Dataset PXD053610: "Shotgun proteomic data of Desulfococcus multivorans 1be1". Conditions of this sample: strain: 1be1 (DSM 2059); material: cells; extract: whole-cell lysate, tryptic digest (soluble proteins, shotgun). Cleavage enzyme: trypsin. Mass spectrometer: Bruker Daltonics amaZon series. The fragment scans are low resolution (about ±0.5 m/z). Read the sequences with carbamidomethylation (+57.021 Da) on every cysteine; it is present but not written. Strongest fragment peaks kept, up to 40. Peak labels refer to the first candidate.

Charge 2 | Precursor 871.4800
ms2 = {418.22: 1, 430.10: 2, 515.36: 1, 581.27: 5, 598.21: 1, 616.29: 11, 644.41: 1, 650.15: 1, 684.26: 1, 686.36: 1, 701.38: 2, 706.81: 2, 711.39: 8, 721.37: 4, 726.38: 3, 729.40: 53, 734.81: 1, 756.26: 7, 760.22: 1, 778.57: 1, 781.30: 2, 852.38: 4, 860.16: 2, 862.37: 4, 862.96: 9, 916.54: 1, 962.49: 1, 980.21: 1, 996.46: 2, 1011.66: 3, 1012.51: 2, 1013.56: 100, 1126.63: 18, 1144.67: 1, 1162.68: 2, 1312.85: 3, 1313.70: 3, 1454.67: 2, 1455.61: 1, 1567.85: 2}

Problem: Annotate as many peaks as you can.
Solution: [(1013.56, "y9"), (729.40, "b7"), (1126.63, "y10"), (616.29, "b6"), (711.39, "b7-H2O"), (756.26, "y14^2"), (862.37, "precursor-H2O^2"), (721.37, "y13^2"), (1312.85, "y11"), (1011.66, "b10"), (1567.85, "b15"), (1012.51, "b10 isotope"), (515.36, "y4"), (644.41, "y5")]

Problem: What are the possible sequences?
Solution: VMAGAWLPGQSENILR
Match confidence: very high, 99%

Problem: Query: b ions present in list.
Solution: b6, b7, b10 and b15.

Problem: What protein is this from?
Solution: Carboxyl transferase (dsmv_1458, S7VEX8), residues 119 to 134.